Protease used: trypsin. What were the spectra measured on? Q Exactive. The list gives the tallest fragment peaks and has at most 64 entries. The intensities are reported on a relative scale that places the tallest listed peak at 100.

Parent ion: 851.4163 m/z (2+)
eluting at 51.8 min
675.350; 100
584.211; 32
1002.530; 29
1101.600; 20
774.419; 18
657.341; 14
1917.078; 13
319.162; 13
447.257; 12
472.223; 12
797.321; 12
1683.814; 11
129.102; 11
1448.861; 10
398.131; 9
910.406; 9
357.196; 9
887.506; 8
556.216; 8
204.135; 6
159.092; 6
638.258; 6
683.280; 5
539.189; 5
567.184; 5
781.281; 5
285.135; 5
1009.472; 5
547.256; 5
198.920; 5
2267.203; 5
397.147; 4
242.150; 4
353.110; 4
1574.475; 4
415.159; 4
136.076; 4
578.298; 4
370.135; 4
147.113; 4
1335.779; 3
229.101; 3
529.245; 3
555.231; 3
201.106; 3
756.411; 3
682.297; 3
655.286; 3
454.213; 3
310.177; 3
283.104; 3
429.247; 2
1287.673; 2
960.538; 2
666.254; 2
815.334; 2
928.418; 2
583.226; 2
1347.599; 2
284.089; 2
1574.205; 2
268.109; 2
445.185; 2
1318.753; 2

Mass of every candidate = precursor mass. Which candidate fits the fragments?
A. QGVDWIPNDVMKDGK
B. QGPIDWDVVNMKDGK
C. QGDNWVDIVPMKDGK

Pick C, QGDNWVDIVPMKDGK.

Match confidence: very high, 99%
Matched peaks: 147.113 y1, 204.135 y2, 319.162 y3, 447.257 y4, 578.298 y5, 675.350 y6, 774.419 y7, 887.506 y8, 1002.530 y9, 1101.600 y10, 1287.673 y11, 415.159 b4, 815.334 b7, 928.418 b8, 129.102 y1-H2O, 429.247 y4-H2O, 657.341 y6-H2O, 756.411 y7-H2O, 283.104 b3-H2O, 284.089 b3-NH3, 397.147 b4-H2O, 398.131 b4-NH3, 583.226 b5-H2O, 584.211 b5-NH3, 682.297 b6-H2O, 683.280 b6-NH3, 797.321 b7-H2O, 910.406 b8-H2O, 1009.472 b9-H2O, 201.106 int. PM-CO, 229.101 int. PM, 357.196 int. PMK, 472.223 int. PMKD, 529.245 int. PMKDG, 159.092 imm. W